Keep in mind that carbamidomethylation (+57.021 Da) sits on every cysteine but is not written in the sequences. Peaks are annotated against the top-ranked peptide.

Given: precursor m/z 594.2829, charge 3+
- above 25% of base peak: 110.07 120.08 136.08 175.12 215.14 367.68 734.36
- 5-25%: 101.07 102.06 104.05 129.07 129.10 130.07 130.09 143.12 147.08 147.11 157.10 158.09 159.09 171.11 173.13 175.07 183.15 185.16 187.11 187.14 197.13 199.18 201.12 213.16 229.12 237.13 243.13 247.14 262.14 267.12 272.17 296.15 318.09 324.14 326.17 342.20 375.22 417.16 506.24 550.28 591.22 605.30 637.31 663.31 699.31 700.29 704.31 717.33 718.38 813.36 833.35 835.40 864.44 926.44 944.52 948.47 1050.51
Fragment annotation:
- imm E, 102.06
- imm F, 120.08
- a2, 147.08
- y1-NH3, 158.09
- b2, 175.07
- y1, 175.12
- internal SDD, 318.09
- internal VIE, 342.20
- y6++, 367.68
- internal SDDV, 417.16
- y4, 550.28
- b6, 591.22
- y5, 637.31
- b7, 704.31
- y6-NH3, 717.33
- y6, 734.36
- b8, 833.35
- y7, 835.40
Leading candidate: SSSDDVIELTPSNFNR
Match confidence: firm, 99%
Mods: none | Calculated monoisotopic mass: 1779.8275 Da | Share of listed intensity explained: 44% | Cleavages seen: 9 of 15 | Protein: Protein disulfide-isomerase A6 (PDIA6, Q15084) | Position in protein: 22-37 | Taxon: Homo sapiens | Observed mass: 1779.827 Da | Order not fixed by the main ion series: S3-V6, N13-N15

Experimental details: Source organism: Homo sapiens. Experimental condition: method: Q Exactive, LC-MS/MS. These are HCD spectra.